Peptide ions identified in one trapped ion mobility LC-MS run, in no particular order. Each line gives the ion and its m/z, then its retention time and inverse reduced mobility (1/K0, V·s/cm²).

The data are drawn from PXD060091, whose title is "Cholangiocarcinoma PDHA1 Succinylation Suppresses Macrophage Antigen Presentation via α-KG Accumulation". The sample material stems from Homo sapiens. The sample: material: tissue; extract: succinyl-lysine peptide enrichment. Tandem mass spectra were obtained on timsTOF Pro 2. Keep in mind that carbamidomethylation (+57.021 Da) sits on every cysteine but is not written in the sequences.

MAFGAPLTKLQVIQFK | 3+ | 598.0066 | 51.9 min | 0.898
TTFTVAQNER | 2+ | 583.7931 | 16.0 min | 0.889
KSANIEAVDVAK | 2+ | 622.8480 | 14.1 min | 0.946
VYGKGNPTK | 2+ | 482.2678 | 9.9 min | 0.832
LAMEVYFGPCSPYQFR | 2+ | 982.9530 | 53.3 min | 1.169
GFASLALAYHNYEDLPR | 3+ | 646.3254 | 46.4 min | 0.923
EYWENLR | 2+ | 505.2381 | 28.6 min | 0.871
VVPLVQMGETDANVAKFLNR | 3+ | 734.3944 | 51.9 min | 0.991
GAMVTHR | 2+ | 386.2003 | 6.2 min | 0.755
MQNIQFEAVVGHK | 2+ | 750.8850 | 31.2 min | 1.035
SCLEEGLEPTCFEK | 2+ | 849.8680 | 35.4 min | 1.059
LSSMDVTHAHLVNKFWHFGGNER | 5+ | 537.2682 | 37.9 min | 0.890
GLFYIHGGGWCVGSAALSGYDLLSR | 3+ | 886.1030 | 56.0 min | 1.036
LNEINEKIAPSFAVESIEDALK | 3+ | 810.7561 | 55.0 min | 0.987
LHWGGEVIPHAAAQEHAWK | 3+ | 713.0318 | 28.7 min | 1.003
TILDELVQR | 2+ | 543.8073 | 45.3 min | 0.890
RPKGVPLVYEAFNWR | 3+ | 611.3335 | 43.6 min | 0.862